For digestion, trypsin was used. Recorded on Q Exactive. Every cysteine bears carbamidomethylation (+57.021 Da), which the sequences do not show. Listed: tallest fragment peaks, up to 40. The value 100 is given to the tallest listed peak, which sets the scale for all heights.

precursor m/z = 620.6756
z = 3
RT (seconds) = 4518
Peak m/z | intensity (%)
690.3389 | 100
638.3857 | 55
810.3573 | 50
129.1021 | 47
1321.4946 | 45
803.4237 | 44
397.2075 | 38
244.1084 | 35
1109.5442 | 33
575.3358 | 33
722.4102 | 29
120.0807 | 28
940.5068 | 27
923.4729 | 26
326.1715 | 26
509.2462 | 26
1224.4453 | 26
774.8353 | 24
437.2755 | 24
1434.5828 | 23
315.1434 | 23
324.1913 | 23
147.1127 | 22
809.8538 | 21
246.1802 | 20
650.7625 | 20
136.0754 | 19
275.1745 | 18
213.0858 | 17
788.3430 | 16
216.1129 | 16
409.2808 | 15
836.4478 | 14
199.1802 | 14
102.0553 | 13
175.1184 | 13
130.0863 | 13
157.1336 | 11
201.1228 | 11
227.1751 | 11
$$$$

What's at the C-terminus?
Lysine, i.e. K.

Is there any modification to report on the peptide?
No, none to report.

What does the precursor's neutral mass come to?
1859.005 Da, from (m/z − 1.00728) × 3.

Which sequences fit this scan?
KLPDIAIGESNFSLEVK (almost certain)

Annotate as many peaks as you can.
mz,ion
638.3857,b6
129.1021,y1-H2O
397.2075,PDIA internal
1109.5442,y10
575.3358,y5
722.4102,y6
120.0807,imm(F)
923.4729,y8
326.1715,LPD internal
147.1127,y1
246.1802,y2
275.1745,b5-H2O 2+
836.4478,y7
102.0553,imm(E)
130.0863,y1-NH3

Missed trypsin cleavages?
The enzyme failed to cut after K1, giving a count of 1.